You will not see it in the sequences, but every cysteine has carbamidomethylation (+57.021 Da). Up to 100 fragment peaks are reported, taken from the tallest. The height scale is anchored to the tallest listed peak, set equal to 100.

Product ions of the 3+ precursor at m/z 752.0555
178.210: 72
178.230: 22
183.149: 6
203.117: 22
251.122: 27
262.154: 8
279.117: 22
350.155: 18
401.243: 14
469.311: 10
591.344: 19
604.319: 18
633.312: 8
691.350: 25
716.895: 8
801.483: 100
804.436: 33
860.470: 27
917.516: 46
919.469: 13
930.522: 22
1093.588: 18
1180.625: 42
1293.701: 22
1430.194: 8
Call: FMAANPSK(gg)ISYEPITTTLR (confidence 99%)
Precursor error: -0.7 ppm
Cleavages seen: 9 of 18
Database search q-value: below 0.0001
Precursor neutral mass: 2253.145 Da
Order taken from the database: F1-M2, A4-N5, P6-K8, P13-I14, T15-R19
Peak identities: 801.483 y7, 1180.625 y10, 860.470 y14++, 251.122 a2, 279.117 b2, 1293.701 y11, 930.522 y8, 591.344 y5, 350.155 b3, 1093.588 y9, 401.243 y7++

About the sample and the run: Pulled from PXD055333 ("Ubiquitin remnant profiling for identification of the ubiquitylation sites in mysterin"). The sample analysed here came from Homo sapiens. The protease here was trypsin. These are HCD spectra acquired on Orbitrap Fusion Lumos.